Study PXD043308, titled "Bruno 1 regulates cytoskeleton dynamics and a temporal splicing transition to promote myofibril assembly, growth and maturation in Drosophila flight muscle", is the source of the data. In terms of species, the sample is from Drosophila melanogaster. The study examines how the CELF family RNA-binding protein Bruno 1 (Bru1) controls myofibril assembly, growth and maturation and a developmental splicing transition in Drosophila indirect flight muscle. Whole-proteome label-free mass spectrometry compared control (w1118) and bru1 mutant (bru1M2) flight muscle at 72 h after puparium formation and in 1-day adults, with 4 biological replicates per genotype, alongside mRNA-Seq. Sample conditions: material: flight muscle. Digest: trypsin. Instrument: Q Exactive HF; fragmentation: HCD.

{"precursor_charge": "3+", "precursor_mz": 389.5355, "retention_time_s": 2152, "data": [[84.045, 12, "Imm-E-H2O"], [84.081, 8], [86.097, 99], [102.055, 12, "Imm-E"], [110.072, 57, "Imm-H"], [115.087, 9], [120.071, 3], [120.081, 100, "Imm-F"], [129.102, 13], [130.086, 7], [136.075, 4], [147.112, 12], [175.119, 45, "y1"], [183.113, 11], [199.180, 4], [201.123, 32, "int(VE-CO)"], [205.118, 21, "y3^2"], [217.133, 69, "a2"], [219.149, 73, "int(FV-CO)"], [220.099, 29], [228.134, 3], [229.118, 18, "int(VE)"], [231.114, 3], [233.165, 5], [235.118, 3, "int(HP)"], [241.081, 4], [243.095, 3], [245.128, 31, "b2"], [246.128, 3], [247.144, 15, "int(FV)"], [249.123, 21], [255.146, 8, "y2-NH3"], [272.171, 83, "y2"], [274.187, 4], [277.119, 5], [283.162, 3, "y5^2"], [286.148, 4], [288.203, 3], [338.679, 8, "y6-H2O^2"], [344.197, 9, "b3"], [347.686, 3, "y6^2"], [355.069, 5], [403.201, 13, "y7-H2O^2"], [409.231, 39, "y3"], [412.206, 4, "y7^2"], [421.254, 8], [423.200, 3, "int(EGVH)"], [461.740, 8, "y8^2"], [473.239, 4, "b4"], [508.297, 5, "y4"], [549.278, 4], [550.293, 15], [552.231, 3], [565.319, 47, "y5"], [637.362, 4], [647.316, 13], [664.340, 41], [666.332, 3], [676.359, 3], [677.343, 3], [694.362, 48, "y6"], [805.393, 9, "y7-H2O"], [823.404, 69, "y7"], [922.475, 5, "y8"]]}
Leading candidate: PFVEEGVHPR (confident)
Modified residues: none
Formula: C53H79N15O15
Theoretical neutral mass: 1165.5880 Da
Share of listed intensity explained: 70%
Backbone bonds with an ion: 8 of 9
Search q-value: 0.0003
Protein: T-complex protein 1 subunit eta (CCT7, Q9VHL2)
Protein positions: 109-118
Species: Drosophila melanogaster
Stretches of unproven order: P1-F2